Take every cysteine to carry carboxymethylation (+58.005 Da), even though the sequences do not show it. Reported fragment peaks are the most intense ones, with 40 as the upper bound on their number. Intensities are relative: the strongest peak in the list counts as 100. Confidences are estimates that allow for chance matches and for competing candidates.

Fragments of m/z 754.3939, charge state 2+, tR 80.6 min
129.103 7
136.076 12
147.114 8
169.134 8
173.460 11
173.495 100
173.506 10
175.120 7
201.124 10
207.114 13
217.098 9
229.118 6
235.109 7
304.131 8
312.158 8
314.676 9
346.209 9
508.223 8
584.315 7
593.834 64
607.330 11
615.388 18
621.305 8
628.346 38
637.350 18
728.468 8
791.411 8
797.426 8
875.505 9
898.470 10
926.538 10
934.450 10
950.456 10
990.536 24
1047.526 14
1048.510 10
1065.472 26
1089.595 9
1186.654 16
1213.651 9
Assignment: FSSPVDM[Oxidation]LGLVQAK
Confidence: very high, 99%
Monoisotopic mass: 1506.7752 Da
Error: -1.3 ppm
Bonds covered: 9 of 13
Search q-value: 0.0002
Residues whose order the peaks leave open: F1-S2, G9-V11, Q12-A13
Ion assignments: y1 at 147.114, y3 at 346.209, y6 at 615.388, y7 at 728.468, y8 at 875.505, y9 at 990.536, y10 at 1089.595, y11 at 1186.654, y11++ at 593.834, y12++ at 637.350, b2 at 235.109, y1-H2O at 129.103, y2-NH3 at 201.124, y9-CH4SO at 926.538, y12-H2O++ at 628.346, b2-H2O at 217.098, b3-H2O at 304.131, a2 at 207.114, int(PVD) at 312.158

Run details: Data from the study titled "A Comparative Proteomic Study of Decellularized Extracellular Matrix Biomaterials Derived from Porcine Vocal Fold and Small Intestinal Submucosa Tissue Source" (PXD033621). The biological material was derived from Sus scrofa. The study compares the proteomes of decellularized extracellular matrix (dECM) biomaterials from two porcine tissue sources. Native vocal fold tissue, vocal fold dECM, and a commercial small intestinal submucosa dECM were each analysed in six runs. Recorded for this sample: material: vocal fold; treatment: decellularized. The protein sample was treated with trypsin for digestion. Tandem mass spectra were obtained on Orbitrap Fusion.